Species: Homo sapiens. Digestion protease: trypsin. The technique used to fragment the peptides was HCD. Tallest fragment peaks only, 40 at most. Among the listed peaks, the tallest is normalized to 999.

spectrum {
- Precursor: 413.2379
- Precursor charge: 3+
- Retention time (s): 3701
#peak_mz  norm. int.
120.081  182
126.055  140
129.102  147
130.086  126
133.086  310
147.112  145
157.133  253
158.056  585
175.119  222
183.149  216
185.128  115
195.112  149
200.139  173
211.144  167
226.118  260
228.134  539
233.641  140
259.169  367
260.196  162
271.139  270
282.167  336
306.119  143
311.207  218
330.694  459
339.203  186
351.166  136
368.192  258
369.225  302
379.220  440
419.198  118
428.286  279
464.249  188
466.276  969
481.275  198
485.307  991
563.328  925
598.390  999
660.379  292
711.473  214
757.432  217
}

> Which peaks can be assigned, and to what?
175.119: y1 | 369.225: y3 | 466.276: y4 | 233.641: y4 2+ | 563.328: y5 | 282.167: y5 2+ | 660.379: y6 | 330.694: y6 2+ | 757.432: y7 | 379.220: y7 2+ | 158.056: b1 | 271.139: b2 | 368.192: b3 | 481.275: b4 | 351.166: b3-NH3 | 464.249: b4-NH3 | 183.149: internal LP-CO | 195.112: internal PP | 211.144: internal LP

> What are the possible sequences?
[+43.0058]-NLPLPPPPPPR
Chance of being right: 0.99